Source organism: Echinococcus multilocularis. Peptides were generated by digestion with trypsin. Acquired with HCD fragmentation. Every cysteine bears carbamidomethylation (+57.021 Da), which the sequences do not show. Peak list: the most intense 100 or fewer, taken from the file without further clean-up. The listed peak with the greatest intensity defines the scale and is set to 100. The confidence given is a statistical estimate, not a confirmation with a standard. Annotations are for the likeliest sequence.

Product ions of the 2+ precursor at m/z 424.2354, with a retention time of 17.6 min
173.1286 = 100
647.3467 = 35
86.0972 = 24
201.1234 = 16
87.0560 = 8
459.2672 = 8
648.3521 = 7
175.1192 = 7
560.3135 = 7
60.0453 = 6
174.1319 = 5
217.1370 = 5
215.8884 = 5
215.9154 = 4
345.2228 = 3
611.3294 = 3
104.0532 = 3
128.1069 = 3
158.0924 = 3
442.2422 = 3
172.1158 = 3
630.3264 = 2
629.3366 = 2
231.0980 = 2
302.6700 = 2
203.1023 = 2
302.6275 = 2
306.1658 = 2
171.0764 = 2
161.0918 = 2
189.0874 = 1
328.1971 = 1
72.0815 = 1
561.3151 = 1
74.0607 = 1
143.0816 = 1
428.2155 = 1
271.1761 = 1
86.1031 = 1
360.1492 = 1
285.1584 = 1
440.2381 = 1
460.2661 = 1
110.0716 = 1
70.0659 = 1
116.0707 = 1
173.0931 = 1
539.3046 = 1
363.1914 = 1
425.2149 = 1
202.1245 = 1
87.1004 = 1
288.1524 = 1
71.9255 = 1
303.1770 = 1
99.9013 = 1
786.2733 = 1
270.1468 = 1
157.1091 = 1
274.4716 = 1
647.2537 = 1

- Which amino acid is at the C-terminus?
  R, arginine.

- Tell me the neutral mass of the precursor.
  Neutral mass = 2 × (m/z − 1.00728) = 846.456 Da.

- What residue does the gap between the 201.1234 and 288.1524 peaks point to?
  The spacing comes out at 87.0290. That corresponds to serine (S), residue mass 87.0320.

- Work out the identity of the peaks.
  y1 +R 175.1192
y3 +GL 345.2228
y4 +N 459.2672
y5 +T 560.3135
y6 +S 647.3467
b2 +SL 201.1234
b3 +S 288.1524
y1-H2O 157.1091
y1-NH3 158.0924
y2-NH3 271.1761
y3-NH3 328.1971
y4-NH3 442.2422
y6-H2O 629.3366
y6-NH3 630.3264
b3-H2O 270.1468
a1 60.0453
a2 173.1286
int ST-CO 161.0918
int ST-H2O 171.0764
int ST 189.0874
int STNG 360.1492
imm(T) 74.0607
imm(L/I) 86.0972
imm(N) 87.0560
imm(L/I) isotope 87.1004
a2 isotope 174.1319
b2 isotope 202.1245
y4 isotope 460.2661
y5 isotope 561.3151
y6 isotope 648.3521

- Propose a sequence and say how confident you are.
  SLSTNGLR
Certainty: confident

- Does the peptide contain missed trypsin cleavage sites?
  No site was missed.